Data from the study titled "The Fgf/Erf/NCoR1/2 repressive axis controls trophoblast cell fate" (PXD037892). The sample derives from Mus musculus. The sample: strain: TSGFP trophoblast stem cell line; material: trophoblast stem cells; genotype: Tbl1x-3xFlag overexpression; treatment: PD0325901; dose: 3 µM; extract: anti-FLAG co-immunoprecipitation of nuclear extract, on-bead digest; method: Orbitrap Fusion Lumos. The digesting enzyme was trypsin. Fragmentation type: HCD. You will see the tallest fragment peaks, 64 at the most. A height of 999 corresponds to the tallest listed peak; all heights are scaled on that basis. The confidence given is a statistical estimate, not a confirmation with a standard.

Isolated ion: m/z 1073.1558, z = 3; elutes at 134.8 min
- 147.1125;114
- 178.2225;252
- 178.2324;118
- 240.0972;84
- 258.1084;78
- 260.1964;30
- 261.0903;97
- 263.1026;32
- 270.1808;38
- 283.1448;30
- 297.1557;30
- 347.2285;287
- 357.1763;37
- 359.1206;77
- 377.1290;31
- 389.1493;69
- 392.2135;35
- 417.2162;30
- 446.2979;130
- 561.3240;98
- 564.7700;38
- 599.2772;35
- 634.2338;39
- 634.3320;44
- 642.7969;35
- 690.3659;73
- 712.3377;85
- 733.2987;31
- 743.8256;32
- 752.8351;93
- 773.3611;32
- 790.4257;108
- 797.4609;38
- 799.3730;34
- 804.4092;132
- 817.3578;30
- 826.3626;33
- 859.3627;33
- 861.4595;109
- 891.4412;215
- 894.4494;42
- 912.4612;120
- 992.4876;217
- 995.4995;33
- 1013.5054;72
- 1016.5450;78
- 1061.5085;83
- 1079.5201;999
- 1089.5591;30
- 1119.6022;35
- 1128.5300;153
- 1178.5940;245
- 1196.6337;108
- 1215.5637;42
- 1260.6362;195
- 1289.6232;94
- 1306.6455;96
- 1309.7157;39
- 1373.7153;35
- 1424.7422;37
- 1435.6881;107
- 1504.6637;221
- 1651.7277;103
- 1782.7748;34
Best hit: GVIM(ox)SAHSLTDSSSDFMEQVSTSNEDVSLK 0.99
Modifications: oxidation on M4
Intensity explained: 76%
Cleavages seen: 23 of 29
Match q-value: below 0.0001
Species: Mus musculus
Precursor neutral mass: 3216.446 Da
Labelled peaks: 147.1125 [y1], 260.1964 [y2], 347.2285 [y3], 446.2979 [y4], 561.3240 [y5], 690.3659 [y6], 804.4092 [y7], 891.4412 [y8], 992.4876 [y9], 1079.5201 [y10], 1178.5940 [y11], 1306.6455 [y12], 1435.6881 [y13], 270.1808 [b3], 417.2162 [b4], 712.3377 [b7], 799.3730 [b8], 912.4612 [b9], 1013.5054 [b10], 1128.5300 [b11], 564.7700 [b11^2], 1215.5637 [b12], 1504.6637 [b15], 752.8351 [b15^2], 1651.7277 [b16], 826.3626 [b16^2], 1782.7748 [b17], 1061.5085 [y10-H2O], 1289.6232 [y12-NH3], 894.4494 [b9-H2O], 995.4995 [b10-H2O], 599.2772 [b12-H2O^2], 642.7969 [b13-H2O^2], 743.8256 [b15-H2O^2], 817.3578 [b16-H2O^2], 240.0972 [int. EQ-H2O], 258.1084 [int. EQ], 261.0903 [int. ME], 263.1026 [int. DF], 357.1763 [int. EQV], 359.1206 [int. NED], 377.1290 [int. DSSS], 389.1493 [int. MEQ]